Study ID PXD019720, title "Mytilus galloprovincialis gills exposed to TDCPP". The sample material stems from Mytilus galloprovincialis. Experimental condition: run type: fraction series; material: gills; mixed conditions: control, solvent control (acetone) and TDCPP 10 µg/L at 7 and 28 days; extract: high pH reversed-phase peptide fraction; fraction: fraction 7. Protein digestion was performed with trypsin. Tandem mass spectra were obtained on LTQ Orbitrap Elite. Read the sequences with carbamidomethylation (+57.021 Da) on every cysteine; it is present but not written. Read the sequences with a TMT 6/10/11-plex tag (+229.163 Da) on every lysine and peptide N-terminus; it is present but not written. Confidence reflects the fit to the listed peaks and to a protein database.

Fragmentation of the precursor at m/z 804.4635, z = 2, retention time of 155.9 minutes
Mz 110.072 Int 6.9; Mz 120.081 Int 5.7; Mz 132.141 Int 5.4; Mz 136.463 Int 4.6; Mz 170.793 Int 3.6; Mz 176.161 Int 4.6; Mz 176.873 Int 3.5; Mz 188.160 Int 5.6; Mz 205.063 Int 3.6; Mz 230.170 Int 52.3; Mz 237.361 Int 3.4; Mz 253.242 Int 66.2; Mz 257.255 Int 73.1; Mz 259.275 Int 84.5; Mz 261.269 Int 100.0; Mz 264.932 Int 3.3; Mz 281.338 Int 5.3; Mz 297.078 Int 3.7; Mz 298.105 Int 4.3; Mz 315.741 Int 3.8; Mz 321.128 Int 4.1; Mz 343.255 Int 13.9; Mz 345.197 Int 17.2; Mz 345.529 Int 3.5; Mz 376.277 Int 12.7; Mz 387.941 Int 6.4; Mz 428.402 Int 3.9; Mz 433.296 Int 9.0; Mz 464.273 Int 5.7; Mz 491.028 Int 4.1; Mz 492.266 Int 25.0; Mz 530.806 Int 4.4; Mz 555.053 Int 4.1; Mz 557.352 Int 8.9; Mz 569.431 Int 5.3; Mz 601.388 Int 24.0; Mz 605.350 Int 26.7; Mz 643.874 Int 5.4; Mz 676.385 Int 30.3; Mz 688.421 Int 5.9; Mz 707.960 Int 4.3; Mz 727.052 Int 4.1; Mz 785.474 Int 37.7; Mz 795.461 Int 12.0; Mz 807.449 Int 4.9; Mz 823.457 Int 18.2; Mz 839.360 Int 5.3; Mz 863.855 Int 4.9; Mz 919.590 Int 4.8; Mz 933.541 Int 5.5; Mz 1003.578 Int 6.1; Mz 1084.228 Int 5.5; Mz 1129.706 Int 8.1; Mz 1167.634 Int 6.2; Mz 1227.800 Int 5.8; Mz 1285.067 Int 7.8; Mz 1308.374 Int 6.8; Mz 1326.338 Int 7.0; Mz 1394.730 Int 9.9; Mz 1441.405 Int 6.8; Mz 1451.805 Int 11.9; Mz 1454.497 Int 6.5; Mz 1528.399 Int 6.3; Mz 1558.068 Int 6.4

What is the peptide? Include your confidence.
DFLAFPSPQK - 0.99

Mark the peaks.
376.277 y1 | 601.388 y3 | 688.421 y4 | 785.474 y5 | 1003.578 y7 | 345.197 b1 | 492.266 b2 | 605.350 b3 | 676.385 b4 | 823.457 b5 | 464.273 a2 | 795.461 precursor-H2O 2+ | 120.081 immonium F | 230.170 tag ion

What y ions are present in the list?
y1, y3, y4, y5 and y7.

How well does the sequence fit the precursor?
The computed m/z is 804.4635; the error is therefore 0.0 ppm.